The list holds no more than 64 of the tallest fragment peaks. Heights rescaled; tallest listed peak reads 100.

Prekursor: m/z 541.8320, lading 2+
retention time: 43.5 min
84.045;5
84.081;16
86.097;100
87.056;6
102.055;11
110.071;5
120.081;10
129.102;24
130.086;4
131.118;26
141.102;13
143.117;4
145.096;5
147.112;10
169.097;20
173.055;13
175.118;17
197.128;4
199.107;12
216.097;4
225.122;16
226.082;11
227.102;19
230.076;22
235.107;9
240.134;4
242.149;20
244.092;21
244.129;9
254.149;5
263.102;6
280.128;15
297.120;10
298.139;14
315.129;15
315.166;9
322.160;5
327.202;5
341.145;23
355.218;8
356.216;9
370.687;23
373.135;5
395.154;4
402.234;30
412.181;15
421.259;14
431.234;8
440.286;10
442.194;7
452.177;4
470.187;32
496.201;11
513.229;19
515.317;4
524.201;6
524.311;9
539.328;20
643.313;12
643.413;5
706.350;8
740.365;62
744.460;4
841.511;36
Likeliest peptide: LQPTKIPSAK, 0.99
Mods: none
Calculated mass: 1081.6495 Da
Error: -0.1 ppm
Bond coverage: 6 of 9
Source protein: C-4 methylsterol oxidase ERG25 (ERG25, P53045)
Location: 87-96
Taxon: Saccharomyces cerevisiae
Observed mass: 1081.649 Da
Assigned peaks:
ion	m/z
immonium Q-NH3	84.045
immonium K-NH3	84.081
immonium L/I	86.097
y1-H2O	129.102
y1-NH3	130.086
y1	147.112
b2-NH3	225.122
b2	242.149
internal PTK	327.202
y4	402.234
y8²⁺	421.259
internal PTKI	440.286
y5	515.317
y6	643.413
y7	744.460
y8	841.511

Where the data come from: The specimen is from Saccharomyces cerevisiae. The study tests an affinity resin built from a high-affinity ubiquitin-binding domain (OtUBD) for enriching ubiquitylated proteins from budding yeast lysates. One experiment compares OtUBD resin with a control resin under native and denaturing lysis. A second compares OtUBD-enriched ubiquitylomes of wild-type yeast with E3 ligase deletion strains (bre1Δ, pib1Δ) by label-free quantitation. The sample: material: whole cell lysate, affinity pulldown eluate; medium: YPD; time: mid-exponential phase. enzyme=trypsin. The instrument in this experiment was Q Exactive.